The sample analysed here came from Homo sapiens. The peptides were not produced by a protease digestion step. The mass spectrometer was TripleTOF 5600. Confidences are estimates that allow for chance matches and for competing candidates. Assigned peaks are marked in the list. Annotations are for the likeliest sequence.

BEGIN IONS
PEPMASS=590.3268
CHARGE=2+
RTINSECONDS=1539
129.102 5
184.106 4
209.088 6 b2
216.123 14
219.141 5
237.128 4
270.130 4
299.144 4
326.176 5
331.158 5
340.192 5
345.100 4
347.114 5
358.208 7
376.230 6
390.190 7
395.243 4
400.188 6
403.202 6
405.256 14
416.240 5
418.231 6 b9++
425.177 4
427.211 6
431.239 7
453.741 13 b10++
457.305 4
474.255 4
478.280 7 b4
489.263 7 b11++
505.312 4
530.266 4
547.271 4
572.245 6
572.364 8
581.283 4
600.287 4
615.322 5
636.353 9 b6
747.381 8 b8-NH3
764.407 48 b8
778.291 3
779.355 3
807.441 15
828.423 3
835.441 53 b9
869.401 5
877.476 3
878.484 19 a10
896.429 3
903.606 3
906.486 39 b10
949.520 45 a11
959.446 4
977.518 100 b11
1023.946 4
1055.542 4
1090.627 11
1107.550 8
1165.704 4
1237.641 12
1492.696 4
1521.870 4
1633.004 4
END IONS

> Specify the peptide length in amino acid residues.
It has 13 residues.

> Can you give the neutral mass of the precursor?
The expression (m/z − 1.00728) × 2 evaluates to 1178.639 Da.

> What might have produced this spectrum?
[Gln->pyro-Glu]-QPLRSAAGAAALA
Est. probability: 99%

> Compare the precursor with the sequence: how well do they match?
Taking 590.3277 as the calculated m/z, the error equals -1.5 ppm.